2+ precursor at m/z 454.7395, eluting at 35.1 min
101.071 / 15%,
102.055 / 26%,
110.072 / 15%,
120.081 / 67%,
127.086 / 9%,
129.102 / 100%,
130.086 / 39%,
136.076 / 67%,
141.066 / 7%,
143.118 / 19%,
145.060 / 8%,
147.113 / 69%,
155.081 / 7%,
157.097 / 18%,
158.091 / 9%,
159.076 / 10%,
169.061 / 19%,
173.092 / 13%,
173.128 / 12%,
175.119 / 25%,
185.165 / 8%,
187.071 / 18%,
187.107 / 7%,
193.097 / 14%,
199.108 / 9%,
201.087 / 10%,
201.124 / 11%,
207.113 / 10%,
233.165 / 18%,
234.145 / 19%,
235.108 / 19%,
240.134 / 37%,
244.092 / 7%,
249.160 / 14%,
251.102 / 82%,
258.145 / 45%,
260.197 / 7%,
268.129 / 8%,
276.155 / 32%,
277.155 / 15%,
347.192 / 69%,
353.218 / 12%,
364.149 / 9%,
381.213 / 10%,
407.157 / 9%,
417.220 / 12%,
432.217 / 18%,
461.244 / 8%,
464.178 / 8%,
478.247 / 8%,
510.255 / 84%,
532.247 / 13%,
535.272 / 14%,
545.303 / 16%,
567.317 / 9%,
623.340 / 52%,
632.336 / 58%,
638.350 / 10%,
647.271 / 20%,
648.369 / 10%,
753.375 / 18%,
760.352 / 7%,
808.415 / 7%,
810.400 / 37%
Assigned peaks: a1 (102.055), y1-H2O (129.102), y1-NH3 (130.086), Y immonium (136.076), y1 (147.113), a2 (159.076), b2-H2O (169.061), b2 (187.071), a3 (258.145), b3-H2O (268.129), y2 (276.155), y3 (347.192), internal YAE (364.149), b4-H2O (381.213), y4 (510.255), y5 (623.340)
Putative peptide: EGVLYAEK (99%)
Modifications: none
Calculated monoisotopic mass: 907.4651 Da
Intensity explained: 45%
Taxon: Chlorella vulgaris

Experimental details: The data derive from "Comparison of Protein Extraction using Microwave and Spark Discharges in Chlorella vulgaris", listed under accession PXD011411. Taxon: Chlorella vulgaris. Experimental condition: material: whole cells; treatment: spark discharge; extract: pellet; time: directly processed. Enzyme used for proteolysis: trypsin. Acquisition: HCD on Q Exactive.